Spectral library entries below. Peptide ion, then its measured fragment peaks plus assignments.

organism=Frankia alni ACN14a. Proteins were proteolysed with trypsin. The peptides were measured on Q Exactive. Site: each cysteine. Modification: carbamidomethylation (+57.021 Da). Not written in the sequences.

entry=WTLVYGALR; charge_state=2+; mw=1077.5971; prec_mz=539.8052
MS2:
84.045 ... 11, 84.082 ... 7, 86.097 ... 100 <L/I immonium>, 101.072 ... 5 <internal-GA-CO>, 102.056 ... 13, 104.053 ... 5
110.072 ... 12, 112.087 ... 3 <R-NH3 immonium>, 115.087 ... 5, 120.081 ... 10, 129.066 ... 4 <internal-GA>, 129.103 ... 8
130.065 ... 40, 130.086 ... 4, 132.081 ... 14, 136.076 ... 19 <Y immonium>, 141.102 ... 3, 143.081 ... 3
143.118 ... 21, 144.081 ... 3, 147.113 ... 5, 157.096 ... 3, 157.133 ... 7 <internal-AL-CO>, 158.092 ... 5 <y1-NH3>
159.078 ... 3, 159.092 ... 77 <W immonium>, 169.097 ... 3, 170.060 ... 17, 170.096 ... 9, 171.113 ... 9
173.129 ... 6, 175.119 ... 33 <y1>, 183.112 ... 5, 185.092 ... 4, 185.129 ... 6 <internal-AL>, 185.165 ... 13 <internal-LV-CO>
186.088 ... 4, 187.071 ... 3, 187.087 ... 4, 187.144 ... 4 <internal-TL-CO>, 197.128 ... 5 <internal-TL-H2O>, 199.180 ... 3
201.086 ... 3, 201.123 ... 10, 213.160 ... 6 <internal-LV>, 215.117 ... 7, 215.139 ... 8 <internal-TL>, 216.114 ... 7
217.136 ... 5, 227.081 ... 5, 229.118 ... 11, 242.128 ... 11, 243.111 ... 5, 243.135 ... 7
253.097 ... 12, 258.108 ... 4, 260.139 ... 13 <a2>, 270.124 ... 34 <b2-H2O>, 271.106 ... 16, 271.176 ... 5 <y2-NH3>
272.173 ... 3, 288.135 ... 18 <b2>, 288.202 ... 4 <y2>, 292.129 ... 5 <internal-YGA>, 300.061 ... 4, 300.157 ... 6
301.060 ... 6, 302.058 ... 3, 314.170 ... 4, 317.652 ... 10, 355.176 ... 3, 356.194 ... 7
359.238 ... 4 <y3>, 366.181 ... 3, 371.193 ... 3, 383.208 ... 19 <b3-H2O>, 384.192 ... 8, 399.233 ... 4 <y4-NH3>
401.219 ... 3 <b3>, 416.262 ... 30 <y4>, 522.286 ... 3, 562.302 ... 5 <y5-NH3>, 570.301 ... 15, 579.325 ... 68 <y5>
593.866 ... 5, 594.342 ... 4, 629.845 ... 4, 634.297 ... 12, 658.378 ... 3, 678.394 ... 47 <y6>
693.898 ... 12, 714.897 ... 3, 743.424 ... 4, 778.950 ... 7, 791.478 ... 68 <y7>, 843.479 ... 6
844.466 ... 4, 848.489 ... 3, 892.527 ... 31 <y8>, 902.510 ... 4
//
Est. probability: 99%

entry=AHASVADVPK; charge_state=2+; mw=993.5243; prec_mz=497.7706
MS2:
70.066 ... 30 <P immonium>, 72.081 ... 15 <V immonium>, 84.045 ... 2, 84.081 ... 12 <K-NH3 immonium>, 86.097 ... 17, 87.056 ... 6
88.040 ... 3 <D immonium>, 101.108 ... 2 <K immonium>, 102.055 ... 7, 110.072 ... 24 <H immonium>, 112.088 ... 12, 115.050 ... 7
115.087 ... 2, 129.103 ... 21 <y1-H2O>, 130.086 ... 2 <y1-NH3>, 131.081 ... 3, 136.075 ... 11, 136.087 ... 8
141.065 ... 2, 143.118 ... 3 <internal-VA-CO>, 147.113 ... 14 <y1>, 157.096 ... 2, 166.061 ... 16, 171.112 ... 5 <internal-VA>
173.128 ... 2, 175.119 ... 36, 181.109 ... 29 <a2>, 185.056 ... 9, 186.122 ... 2, 192.077 ... 27
203.066 ... 3, 209.103 ... 100 <b2>, 226.155 ... 18 <y2-H2O>, 231.060 ... 6, 240.134 ... 2, 244.094 ... 6
244.166 ... 99 <y2>, 258.141 ... 3, 262.128 ... 2 <b3-H2O>, 274.188 ... 7, 280.140 ... 21 <b3>, 286.140 ... 3 <internal-VAD>
288.203 ... 12, 302.975 ... 3, 342.165 ... 2, 343.234 ... 13 <y3>, 349.162 ... 3 <b4-H2O>, 355.160 ... 3
367.171 ... 6 <b4>, 373.169 ... 7 <internal-SVAD>, 375.223 ... 2, 375.729 ... 13, 395.204 ... 3 <internal-HASV>, 413.257 ... 3
420.237 ... 3, 426.196 ... 7, 444.206 ... 11, 448.226 ... 4 <b5-H2O>, 462.251 ... 19 <y9^2+>, 465.252 ... 4
466.243 ... 2 <b5>, 480.249 ... 8, 488.759 ... 3 <prec-H2O^2+>, 494.252 ... 7, 515.280 ... 3, 529.290 ... 3
543.272 ... 4, 569.355 ... 3, 581.265 ... 6, 609.317 ... 3, 617.268 ... 3, 652.307 ... 21 <b7>
680.330 ... 2, 708.377 ... 4, 715.398 ... 11 <y7>, 733.413 ... 3, 751.371 ... 3 <b8>, 786.439 ... 24 <y8>
837.433 ... 2
//
Est. probability: 99%

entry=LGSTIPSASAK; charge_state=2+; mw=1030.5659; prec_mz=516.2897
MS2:
72.081 ... 4, 74.061 ... 4 <T immonium>, 84.081 ... 7 <K-NH3 immonium>, 86.097 ... 68 <L/I immonium>, 110.072 ... 2, 112.087 ... 2
116.071 ... 2, 129.102 ... 14 <y1-H2O>, 130.087 ... 7 <y1-NH3>, 136.076 ... 2, 143.082 ... 2, 143.118 ... 10 <a2>
147.113 ... 15 <y1>, 158.093 ... 1, 171.077 ... 5 <internal-ST-H2O>, 171.113 ... 22 <b2>, 173.129 ... 3, 175.119 ... 10
185.129 ... 1, 187.144 ... 3 <internal-TI-CO>, 189.087 ... 2 <internal-ST>, 197.128 ... 3 <internal-TI-H2O>, 199.180 ... 2, 200.104 ... 1
209.093 ... 3, 210.088 ... 3, 212.140 ... 1, 215.140 ... 2 <internal-TI>, 218.150 ... 2 <y2>, 227.176 ... 3
228.097 ... 5, 230.149 ... 4 <a3>, 238.119 ... 3 <internal-PSA-H2O>, 238.155 ... 4, 240.135 ... 4 <b3-H2O>, 248.160 ... 10
256.130 ... 2 <internal-PSA>, 256.167 ... 1, 258.145 ... 6 <b3>, 266.150 ... 2, 274.187 ... 3, 280.656 ... 6 <y6^2+>
284.160 ... 5, 284.197 ... 2, 295.176 ... 2, 305.183 ... 6 <y3>, 313.186 ... 4, 319.198 ... 3
323.172 ... 11, 324.120 ... 2, 325.151 ... 3, 331.198 ... 2 <a4>, 341.182 ... 18 <b4-H2O>, 343.162 ... 3 <internal-PSAS>
349.185 ... 4, 356.703 ... 1, 359.191 ... 4 <b4>, 376.219 ... 3 <y4>, 378.175 ... 2, 381.141 ... 5
386.203 ... 1, 387.163 ... 4, 396.191 ... 4, 408.259 ... 3, 409.247 ... 3, 414.198 ... 5 <internal-PSASA>
426.272 ... 4, 432.209 ... 2, 432.283 ... 2, 435.201 ... 1, 436.257 ... 4, 444.284 ... 5
450.743 ... 1 <y10-H2O^2+>, 452.211 ... 4, 454.264 ... 3 <b5-H2O>, 462.268 ... 4, 463.254 ... 4 <y5>, 480.209 ... 2
496.260 ... 2, 498.284 ... 1, 500.247 ... 5, 506.793 ... 3, 507.288 ... 4 <prec-H2O^2+>, 533.305 ... 11
542.294 ... 6 <y6-H2O>, 560.304 ... 100 <y6>, 571.323 ... 1, 599.315 ... 11, 673.387 ... 12 <y7>, 684.403 ... 3
695.370 ... 1, 712.397 ... 10, 755.437 ... 3, 774.439 ... 5 <y8>, 783.436 ... 9, 804.420 ... 1
861.468 ... 7 <y9>, 884.494 ... 2, 900.479 ... 2 <y10-H2O>, 918.488 ... 13 <y10>
//
Est. probability: 99%

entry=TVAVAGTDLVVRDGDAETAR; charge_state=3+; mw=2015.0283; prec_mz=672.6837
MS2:
143.118 ... 11 <internal-VA-CO>, 155.117 ... 2, 158.092 ... 2 <y1-NH3>, 171.112 ... 9 <internal-VA>, 173.092 ... 2 <internal-TA>, 173.128 ... 95 <a2>
175.119 ... 12 <y1>, 199.180 ... 1, 201.123 ... 54 <b2>, 241.997 ... 2, 242.149 ... 3 <internal-AVA>, 246.156 ... 2 <y2>
254.150 ... 4 <b3-H2O>, 272.160 ... 37 <b3>, 325.185 ... 3, 330.175 ... 2 <y3-NH3>, 343.194 ... 3, 343.237 ... 4
347.202 ... 6 <y3>, 348.197 ... 2, 371.228 ... 5 <b4>, 413.210 ... 2, 424.252 ... 2 <b5-H2O>, 545.269 ... 2 <y10^2+>
547.283 ... 25 <y5>, 594.801 ... 2 <y11^2+>, 651.342 ... 26 <y12^2+>, 654.368 ... 2, 656.341 ... 2, 664.836 ... 3
708.858 ... 5 <y13^2+>, 719.331 ... 9 <y7>, 755.407 ... 2, 759.379 ... 5 <y14^2+>, 778.887 ... 2 <y15-H2O^2+>, 779.389 ... 3 <y15-H2O^2+ isotope>
783.914 ... 2, 787.890 ... 50 <y15^2+>, 801.396 ... 3, 814.405 ... 5 <y16-H2O^2+>, 814.904 ... 5 <y16-NH3^2+>, 823.409 ... 86 <y16^2+>
834.354 ... 3 <y8>, 856.443 ... 2, 863.941 ... 1 <y17-H2O^2+>, 872.943 ... 35 <y17^2+>, 886.446 ... 2, 887.449 ... 2
892.452 ... 5, 899.462 ... 5 <y18-H2O^2+>, 908.462 ... 100 <y18^2+>, 927.483 ... 2, 973.435 ... 2 <y9-NH3>, 1028.495 ... 4
1029.517 ... 2, 1072.495 ... 5 <y10-NH3>, 1097.593 ... 2, 1099.530 ... 6, 1171.574 ... 3 <y11-NH3>, 1198.601 ... 3
1269.644 ... 8
//
Est. probability: 99%

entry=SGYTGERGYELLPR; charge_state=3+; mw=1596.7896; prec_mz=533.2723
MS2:
115.086 ... 4, 117.066 ... 9 <a2>, 120.081 ... 28, 129.103 ... 26, 130.087 ... 4, 131.082 ... 45
133.061 ... 6, 136.076 ... 100 <Y immonium>, 143.118 ... 7, 145.061 ... 11 <b2>, 147.113 ... 8, 158.092 ... 4 <y1-NH3>
159.077 ... 34, 167.056 ... 5, 169.097 ... 4, 171.113 ... 4, 173.129 ... 8, 175.119 ... 31 <y1>
185.092 ... 5, 185.165 ... 20, 187.108 ... 6, 192.101 ... 4, 193.097 ... 4, 201.123 ... 5
203.102 ... 4, 213.124 ... 5, 213.160 ... 11, 215.102 ... 6, 217.098 ... 5, 221.083 ... 5
225.043 ... 8, 228.171 ... 6, 231.098 ... 8, 235.108 ... 8, 237.123 ... 6, 239.095 ... 16
244.093 ... 14, 255.145 ... 11 <y2-NH3>, 258.144 ... 5, 263.103 ... 10, 265.117 ... 4, 272.172 ... 15 <y2>
299.061 ... 5, 303.176 ... 4, 304.161 ... 5, 308.123 ... 5 <b3>, 315.203 ... 30, 332.125 ... 5 <internal-GYE-H2O>
344.180 ... 4, 350.135 ... 7 <internal-GYE>, 375.198 ... 10, 385.254 ... 4 <y3>, 417.203 ... 4, 418.245 ... 13
443.297 ... 13, 456.169 ... 5, 474.182 ... 7, 474.265 ... 17, 498.338 ... 11 <y4>, 502.289 ... 5 <y8^2+>
505.591 ... 4, 517.747 ... 6, 518.256 ... 4, 542.368 ... 11, 546.297 ... 4, 567.299 ... 4
587.269 ... 4, 595.320 ... 49 <y10^2+>, 603.310 ... 10, 604.299 ... 20, 604.872 ... 6, 627.386 ... 5 <y5>
633.299 ... 29, 636.828 ... 9, 641.434 ... 21, 645.844 ... 81 <y11^2+>, 650.835 ... 6, 670.894 ... 8
686.343 ... 4, 694.322 ... 12, 695.312 ... 5, 704.357 ... 19, 717.394 ... 4, 718.377 ... 6 <y12-H2O^2+>
727.376 ... 21 <y12^2+>, 746.384 ... 18, 753.431 ... 6, 754.524 ... 21, 755.886 ... 16 <y13^2+>, 804.422 ... 15
805.411 ... 4, 823.415 ... 6, 847.461 ... 7 <y7>, 848.451 ... 4, 852.382 ... 17, 867.606 ... 11
919.452 ... 6, 936.490 ... 5, 996.650 ... 7, 1097.691 ... 8
//
Est. probability: 99%